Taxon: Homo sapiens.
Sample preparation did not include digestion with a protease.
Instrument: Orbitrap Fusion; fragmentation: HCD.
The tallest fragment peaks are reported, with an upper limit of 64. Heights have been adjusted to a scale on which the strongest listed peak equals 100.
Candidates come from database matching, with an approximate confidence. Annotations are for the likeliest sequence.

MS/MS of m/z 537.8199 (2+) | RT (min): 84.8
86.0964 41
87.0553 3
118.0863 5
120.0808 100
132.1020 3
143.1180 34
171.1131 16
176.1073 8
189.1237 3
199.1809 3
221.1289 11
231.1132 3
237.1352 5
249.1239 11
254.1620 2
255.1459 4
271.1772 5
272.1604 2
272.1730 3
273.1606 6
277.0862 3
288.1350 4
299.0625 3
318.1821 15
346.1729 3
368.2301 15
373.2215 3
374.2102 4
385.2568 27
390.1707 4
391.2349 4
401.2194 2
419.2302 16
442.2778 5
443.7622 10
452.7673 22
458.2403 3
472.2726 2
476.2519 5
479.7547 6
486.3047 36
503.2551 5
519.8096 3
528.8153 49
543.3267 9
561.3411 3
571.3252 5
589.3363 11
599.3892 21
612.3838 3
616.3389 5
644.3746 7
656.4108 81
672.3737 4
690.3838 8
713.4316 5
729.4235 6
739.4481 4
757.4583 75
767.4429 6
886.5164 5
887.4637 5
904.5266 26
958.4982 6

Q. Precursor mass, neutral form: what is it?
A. 1073.625 Da, obtained as 2 × (m/z − 1.00728).

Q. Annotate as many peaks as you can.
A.
| m/z | ion |
|---|---|
| 120.0808 | Imm-F |
| 656.4108 | y6 |
| 757.4583 | y7 |
| 528.8153 | precursor-H2O²⁺ |
| 86.0964 | Imm-L/I |
| 486.3047 | y4 |
| 143.1180 | a2 |
| 385.2568 | y3 |
| 904.5266 | y8 |
| 452.7673 | y8²⁺ |
| 599.3892 | y5 |
| 419.2302 | b4 |
| 171.1131 | b2 |
| 318.1821 | b3 |
| 368.2301 | y3-NH3 |
| 249.1239 | internal FT |
| 589.3363 | b6 |
| 221.1289 | internal FT-CO |
| 443.7622 | y8-H2O²⁺ |
| 690.3838 | b7 |
| 476.2519 | b5 |
| 886.5164 | y8-H2O |
| 571.3252 | b6-H2O |
| 271.1772 | y2-NH3 |
| 672.3737 | b7-H2O |
| 391.2349 | a4 |
| 739.4481 | y7-H2O |
| 231.1132 | internal FT-H2O |
| 458.2403 | b5-H2O |
| 132.1020 | y1 |
| 561.3411 | a6 |
| 272.1604 | internal TGL |
| 472.2726 | b9²⁺ |
| 254.1620 | internal PR |
| 401.2194 | b4-H2O |

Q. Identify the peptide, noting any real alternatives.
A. GLFTGLTPRL - 99%
Apparently also in the isolation window: LIM(+15.99)ELINNV, 2+, precursor 537.80. Ions: y1 118.0863, y3 346.1729, b3 374.2102, b4 503.2551, b5 616.3389, b6 729.4235